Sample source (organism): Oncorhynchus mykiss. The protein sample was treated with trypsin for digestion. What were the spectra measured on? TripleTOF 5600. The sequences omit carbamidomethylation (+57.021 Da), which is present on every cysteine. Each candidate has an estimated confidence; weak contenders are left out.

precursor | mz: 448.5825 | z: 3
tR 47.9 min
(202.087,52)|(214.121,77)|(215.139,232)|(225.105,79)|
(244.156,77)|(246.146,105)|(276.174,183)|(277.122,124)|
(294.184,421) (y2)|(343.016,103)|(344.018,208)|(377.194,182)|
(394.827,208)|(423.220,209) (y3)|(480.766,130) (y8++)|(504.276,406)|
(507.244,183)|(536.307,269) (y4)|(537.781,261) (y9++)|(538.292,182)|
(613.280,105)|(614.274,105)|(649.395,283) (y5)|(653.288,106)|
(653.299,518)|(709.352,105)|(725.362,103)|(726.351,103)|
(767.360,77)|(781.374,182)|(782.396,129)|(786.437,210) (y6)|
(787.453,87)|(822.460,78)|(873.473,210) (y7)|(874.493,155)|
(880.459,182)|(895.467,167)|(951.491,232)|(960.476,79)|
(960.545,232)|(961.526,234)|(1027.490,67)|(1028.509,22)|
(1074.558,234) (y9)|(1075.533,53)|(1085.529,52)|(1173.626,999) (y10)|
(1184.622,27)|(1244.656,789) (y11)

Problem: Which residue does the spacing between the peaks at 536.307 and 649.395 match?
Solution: It works out to 113.088, which fits leucine or isoleucine (L/I) (residue mass 113.084).

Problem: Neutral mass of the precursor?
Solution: 1342.726 Da, calculated as (m/z − 1.00728) × 3.

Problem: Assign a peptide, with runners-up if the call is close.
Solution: VAVNSSHILEFK (0.98)

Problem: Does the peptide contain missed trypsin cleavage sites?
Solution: None were missed.